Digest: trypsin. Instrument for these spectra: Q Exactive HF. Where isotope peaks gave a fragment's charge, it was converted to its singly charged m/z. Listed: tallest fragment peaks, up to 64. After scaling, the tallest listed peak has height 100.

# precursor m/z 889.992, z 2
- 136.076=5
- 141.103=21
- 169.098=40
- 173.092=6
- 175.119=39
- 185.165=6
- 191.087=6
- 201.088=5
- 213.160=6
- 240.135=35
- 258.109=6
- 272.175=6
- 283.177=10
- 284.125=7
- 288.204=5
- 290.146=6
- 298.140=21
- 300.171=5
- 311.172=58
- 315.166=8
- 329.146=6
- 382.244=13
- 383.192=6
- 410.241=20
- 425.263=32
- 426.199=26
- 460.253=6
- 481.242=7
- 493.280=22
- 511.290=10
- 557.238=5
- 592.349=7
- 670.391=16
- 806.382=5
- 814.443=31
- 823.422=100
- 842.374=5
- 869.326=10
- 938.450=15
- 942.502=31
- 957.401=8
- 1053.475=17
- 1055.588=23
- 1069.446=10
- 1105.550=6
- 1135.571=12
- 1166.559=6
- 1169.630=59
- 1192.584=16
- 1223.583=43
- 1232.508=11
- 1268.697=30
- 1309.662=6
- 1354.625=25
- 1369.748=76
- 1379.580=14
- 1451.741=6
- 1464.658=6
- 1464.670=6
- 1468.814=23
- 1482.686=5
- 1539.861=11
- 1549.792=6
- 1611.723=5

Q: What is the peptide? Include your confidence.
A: PAAAVTVNLQGSPLAVDR - 99%

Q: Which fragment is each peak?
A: 1369.75 = y(13), 1169.63 = y(11), 311.17 = b(4), 169.10 = b(2), 175.12 = y(1), 240.14 = b(3), 942.50 = y(9), 814.44 = y(8), 1268.70 = y(12), 1055.59 = y(10), 1468.81 = y(14), 493.28 = b(6)-H2O, 141.10 = a(2), 410.24 = b(5), 670.39 = y(6), 382.24 = a(5), 1539.86 = y(15), 511.29 = b(6), 283.18 = a(4), 315.17 = int. TVN, 592.35 = b(7)-H2O, 290.15 = y(2), 460.25 = y(4)